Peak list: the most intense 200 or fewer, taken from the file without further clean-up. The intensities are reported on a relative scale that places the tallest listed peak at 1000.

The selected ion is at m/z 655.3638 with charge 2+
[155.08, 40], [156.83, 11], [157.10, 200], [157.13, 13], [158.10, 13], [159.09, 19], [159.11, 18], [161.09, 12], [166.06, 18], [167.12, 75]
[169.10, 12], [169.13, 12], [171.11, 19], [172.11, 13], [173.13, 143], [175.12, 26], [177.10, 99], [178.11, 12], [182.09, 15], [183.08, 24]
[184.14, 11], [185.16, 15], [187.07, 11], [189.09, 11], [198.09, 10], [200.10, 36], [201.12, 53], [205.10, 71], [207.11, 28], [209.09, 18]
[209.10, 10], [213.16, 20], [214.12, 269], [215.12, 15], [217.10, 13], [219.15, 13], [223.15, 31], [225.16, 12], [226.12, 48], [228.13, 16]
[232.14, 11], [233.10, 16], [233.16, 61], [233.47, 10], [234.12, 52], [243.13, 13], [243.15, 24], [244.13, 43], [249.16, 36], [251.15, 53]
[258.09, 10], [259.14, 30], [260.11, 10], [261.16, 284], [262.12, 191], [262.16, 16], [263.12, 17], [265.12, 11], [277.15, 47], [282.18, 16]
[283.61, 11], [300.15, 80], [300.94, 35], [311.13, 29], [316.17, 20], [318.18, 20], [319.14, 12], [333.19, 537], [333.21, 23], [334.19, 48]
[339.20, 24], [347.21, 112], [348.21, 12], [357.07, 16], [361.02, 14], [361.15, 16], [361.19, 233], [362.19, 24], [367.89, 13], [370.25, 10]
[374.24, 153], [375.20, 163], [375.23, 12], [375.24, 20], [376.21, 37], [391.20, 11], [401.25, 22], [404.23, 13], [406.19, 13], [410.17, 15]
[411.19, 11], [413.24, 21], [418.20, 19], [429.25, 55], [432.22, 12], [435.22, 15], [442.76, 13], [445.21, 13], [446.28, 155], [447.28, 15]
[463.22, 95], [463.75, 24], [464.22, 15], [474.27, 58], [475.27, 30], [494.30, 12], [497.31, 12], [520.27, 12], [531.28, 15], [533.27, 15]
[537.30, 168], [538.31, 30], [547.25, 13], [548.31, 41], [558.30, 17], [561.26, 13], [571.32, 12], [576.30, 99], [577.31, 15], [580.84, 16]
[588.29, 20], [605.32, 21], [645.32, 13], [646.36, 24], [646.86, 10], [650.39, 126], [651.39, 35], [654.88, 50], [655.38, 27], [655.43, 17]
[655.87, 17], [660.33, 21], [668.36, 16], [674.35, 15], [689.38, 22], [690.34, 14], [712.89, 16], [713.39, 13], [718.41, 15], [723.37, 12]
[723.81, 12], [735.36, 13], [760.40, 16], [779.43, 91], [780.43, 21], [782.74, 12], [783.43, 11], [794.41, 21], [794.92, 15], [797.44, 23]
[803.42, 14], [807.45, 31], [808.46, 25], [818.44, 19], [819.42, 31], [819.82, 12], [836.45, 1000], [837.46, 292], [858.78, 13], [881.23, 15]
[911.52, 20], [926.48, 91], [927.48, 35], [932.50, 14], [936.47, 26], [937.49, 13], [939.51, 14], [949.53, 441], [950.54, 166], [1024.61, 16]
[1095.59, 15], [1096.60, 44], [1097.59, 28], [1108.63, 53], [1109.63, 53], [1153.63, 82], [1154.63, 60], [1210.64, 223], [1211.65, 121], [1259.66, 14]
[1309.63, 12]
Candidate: VGGFIGELYINK
Estimated confidence: 0.99
Modifications: none
Calculated mass: 1308.7078 Da
Error: +4.0 ppm
Matched intensity: 69%
Backbone bonds with an ion: 10 of 11
Observed mass: 1308.713 Da
Stretches of unproven order: N11-K12
Annotation:
261.16 y2
374.24 y3
537.30 y4
650.39 y5
779.43 y6
836.45 y7
949.53 y8
1096.60 y9
1153.63 y10
1210.64 y11
157.10 b2
214.12 b3
361.19 b4
474.27 b5
660.33 b7
936.47 b9
243.15 y2-18
244.13 y2-17
520.27 y4-17
818.44 y7-18
819.42 y7-17
932.50 y8-17
333.19 a4
446.28 a5
646.36 precursor-18^2
171.11 int(IG)
177.10 int(GF-28)
187.07 int(GE)
205.10 int(GF)
228.13 int(IN)
243.13 int(EL)
249.16 int(LY-28)
262.12 int(GGF)
277.15 int(LY)
300.15 int(IGE)
318.18 int(GFI)
375.20 int(GGFI)
391.20 int(YIN)
406.19 int(ELY)
413.24 int(IGEL)
463.22 int(GELY)
158.10 b2 13C
178.11 int(GF-28) 13C
215.12 b3 13C
262.16 y2 13C
263.12 int(GGF) 13C
334.19 a4 13C
362.19 b4 13C
375.24 y3 13C
376.21 int(GGFI) 13C
447.28 a5 13C
464.22 int(GELY) 13C
475.27 b5 13C
538.31 y4 13C
646.86 precursor-18^2 13C
651.39 y5 13C
780.43 y6 13C
837.46 y7 13C
950.54 y8 13C
1097.59 y9 13C
1154.63 y10 13C
1211.65 y11 13C

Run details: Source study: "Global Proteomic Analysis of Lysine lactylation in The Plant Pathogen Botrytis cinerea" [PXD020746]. Conditions of this sample: organism: Botrytis cinerea; strain: B05.10; material: mycelium; genotype: wild type; medium: YEPD; extract: anti-lactyllysine enriched tryptic peptides. Cleavage enzyme: trypsin. Fragmentation by HCD; spectra measured on Q Exactive HF.